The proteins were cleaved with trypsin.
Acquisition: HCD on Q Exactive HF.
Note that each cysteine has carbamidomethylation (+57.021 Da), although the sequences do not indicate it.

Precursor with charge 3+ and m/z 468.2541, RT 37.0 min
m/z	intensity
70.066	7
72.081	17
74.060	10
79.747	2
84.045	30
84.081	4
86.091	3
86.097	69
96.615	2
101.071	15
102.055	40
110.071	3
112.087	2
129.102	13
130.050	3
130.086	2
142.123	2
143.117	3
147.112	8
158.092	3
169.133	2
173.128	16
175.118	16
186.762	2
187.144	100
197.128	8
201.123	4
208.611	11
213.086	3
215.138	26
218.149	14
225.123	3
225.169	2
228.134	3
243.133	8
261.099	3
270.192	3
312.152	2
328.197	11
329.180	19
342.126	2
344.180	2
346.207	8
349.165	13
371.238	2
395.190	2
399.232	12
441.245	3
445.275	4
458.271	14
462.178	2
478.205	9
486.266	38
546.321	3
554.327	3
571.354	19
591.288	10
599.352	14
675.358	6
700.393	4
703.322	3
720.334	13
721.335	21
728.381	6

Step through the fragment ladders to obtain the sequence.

The precursor ion at m/z 468.2541 carries charge 3+, so its neutral mass is 1401.740 Da.

y ions, from the C-terminus, starting at water plus a proton (19.018):
y1 147.112: +128.094 = K
y2 218.149: +71.037 = A
y3 346.207: +128.058 = Q
y4 445.275: +99.068 = V
y5 546.321: +101.046 = T
y6 675.358: +129.037 = E
From the last y ion to the whole peptide (MH+): 727.39 = an unresolved gap

b series, read from the N-terminus, beginning at a proton (1.007):
b2 270.192: +269.185 = a gap, perhaps L/I + R
b3 399.232: +129.040 = E
b4 486.266: +87.034 = S
b5 599.352: +113.086 = L/I
b6 728.381: +129.029 = E

These steps get as far as (269.185 Da)ESLEETVQAK, leaving the gaps open. Leu and Ile weigh the same, so both are written L.

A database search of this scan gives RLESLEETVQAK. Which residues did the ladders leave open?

RL accounts for the 269.185 gap (calc. 269.185).
Peptide mass: 1401.746 Da (calculated).

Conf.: 99%
Marked peaks: 72.081 imm(V); 74.060 y1²⁺; 84.045 imm(E-H2O); 84.081 imm(K-NH3); 86.097 imm(L/I); 101.071 imm(Q); 102.055 imm(E); 112.087 imm(R-NH3); 129.102 y1-H2O; 130.086 y1-NH3; 147.112 y1; 201.123 y2-NH3; 218.149 y2; 270.192 b2; 328.197 y3-H2O; 329.180 y3-NH3; 346.207 y3; 371.238 a3; 399.232 b3; 445.275 y4; 458.271 a4; 486.266 b4; 546.321 y5; 571.354 a5; 599.352 b5; 675.358 y6; 700.393 a6; 728.381 b6